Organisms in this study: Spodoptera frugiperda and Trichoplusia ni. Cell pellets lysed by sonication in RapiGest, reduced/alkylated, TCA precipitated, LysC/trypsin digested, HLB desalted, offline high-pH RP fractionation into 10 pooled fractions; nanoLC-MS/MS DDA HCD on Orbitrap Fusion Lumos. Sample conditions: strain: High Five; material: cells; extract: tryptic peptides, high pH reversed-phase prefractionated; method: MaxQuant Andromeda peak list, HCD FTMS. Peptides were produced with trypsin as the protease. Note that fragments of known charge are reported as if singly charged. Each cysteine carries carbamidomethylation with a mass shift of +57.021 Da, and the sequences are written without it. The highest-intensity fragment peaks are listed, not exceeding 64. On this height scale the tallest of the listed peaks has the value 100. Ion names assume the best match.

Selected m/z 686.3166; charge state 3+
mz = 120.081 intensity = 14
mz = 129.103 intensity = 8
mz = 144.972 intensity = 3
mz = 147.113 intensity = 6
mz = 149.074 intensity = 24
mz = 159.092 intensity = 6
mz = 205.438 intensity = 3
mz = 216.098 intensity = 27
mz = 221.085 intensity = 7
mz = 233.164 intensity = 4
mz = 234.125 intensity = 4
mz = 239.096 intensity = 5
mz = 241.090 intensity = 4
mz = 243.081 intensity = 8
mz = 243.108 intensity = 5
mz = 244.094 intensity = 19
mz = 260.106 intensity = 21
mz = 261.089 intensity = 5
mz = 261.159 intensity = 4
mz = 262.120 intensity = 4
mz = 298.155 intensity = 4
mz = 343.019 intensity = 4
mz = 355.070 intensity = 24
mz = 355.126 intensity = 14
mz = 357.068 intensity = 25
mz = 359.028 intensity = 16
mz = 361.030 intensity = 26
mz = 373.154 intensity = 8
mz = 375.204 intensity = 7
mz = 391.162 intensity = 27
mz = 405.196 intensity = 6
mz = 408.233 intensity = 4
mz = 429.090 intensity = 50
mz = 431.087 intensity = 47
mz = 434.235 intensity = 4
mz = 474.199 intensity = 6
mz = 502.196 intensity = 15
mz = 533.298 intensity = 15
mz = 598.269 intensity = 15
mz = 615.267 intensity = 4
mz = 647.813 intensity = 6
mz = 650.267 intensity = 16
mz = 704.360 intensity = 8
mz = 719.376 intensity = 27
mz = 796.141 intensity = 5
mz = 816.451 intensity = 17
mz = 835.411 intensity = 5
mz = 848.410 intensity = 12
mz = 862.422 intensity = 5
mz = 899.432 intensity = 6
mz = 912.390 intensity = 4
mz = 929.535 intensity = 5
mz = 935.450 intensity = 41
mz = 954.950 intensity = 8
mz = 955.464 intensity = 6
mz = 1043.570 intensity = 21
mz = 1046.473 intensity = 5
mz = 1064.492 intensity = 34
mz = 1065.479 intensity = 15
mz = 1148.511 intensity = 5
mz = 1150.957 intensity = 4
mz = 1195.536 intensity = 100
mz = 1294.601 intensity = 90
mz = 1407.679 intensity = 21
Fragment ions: y1 = 147.113; y3 = 405.196; y4 = 533.298; y5 = 719.376; y6 = 848.410; y7 = 935.450; y8 = 1064.492; y9 = 1195.536; y9^2 = 598.269; y10 = 1294.601; y10^2 = 647.813; y11 = 1407.679; y14^2 = 899.432; b2 = 260.106; b5 = 650.267; b7 = 862.422; y1-H2O = 129.103; y8-H2O = 1046.473; y15-NH3^2 = 954.950; b2-NH3 = 243.081; EN-CO internal = 216.098; FI-CO internal = 233.164; NF-CO internal = 234.125; EN internal = 244.094; ME internal = 261.089; FI internal = 261.159; NF internal = 262.120; ENF-H2O internal = 373.154; NFI internal = 375.204; ENF internal = 391.162; immonium F = 120.081; immonium W = 159.092
Interpretation: MQENFIVMESEWKEEK (0.99)
Mods: none
Molecular formula: C90H137N21O30S2
Error: -0.1 ppm
Cleavages seen: 11 of 15
Protein's organism: Trichoplusia ni
Order not shown by the fragments: M1-Q2, E3-F5